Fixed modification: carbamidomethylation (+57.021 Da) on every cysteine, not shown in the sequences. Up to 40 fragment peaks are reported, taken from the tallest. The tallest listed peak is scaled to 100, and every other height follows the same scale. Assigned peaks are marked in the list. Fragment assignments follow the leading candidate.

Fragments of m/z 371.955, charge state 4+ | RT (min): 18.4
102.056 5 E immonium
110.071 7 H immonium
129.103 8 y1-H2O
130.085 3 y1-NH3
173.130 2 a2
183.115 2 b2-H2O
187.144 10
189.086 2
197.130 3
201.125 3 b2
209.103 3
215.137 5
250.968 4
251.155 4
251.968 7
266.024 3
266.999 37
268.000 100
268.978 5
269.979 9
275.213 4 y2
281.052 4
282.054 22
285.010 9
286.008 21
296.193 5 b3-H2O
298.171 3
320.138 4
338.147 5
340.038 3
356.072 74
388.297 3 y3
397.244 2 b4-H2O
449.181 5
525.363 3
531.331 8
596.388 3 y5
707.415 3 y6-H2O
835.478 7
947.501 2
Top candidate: VTLTSEEEAHLKK
Match confidence: highly likely, 90%
Mods: none; Chemical formula: C64H109N17O23; Calculated mass: 1483.7882 Da; Explained intensity: 12%; Cleavages seen: 4 of 12; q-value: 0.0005

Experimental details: Sample species: Oryctolagus cuniculus cuniculus. Sample details: strain: paternal line R; material: spermatozoa. The peptides come from proteins digested with trypsin. Spectrometer: TripleTOF 5600.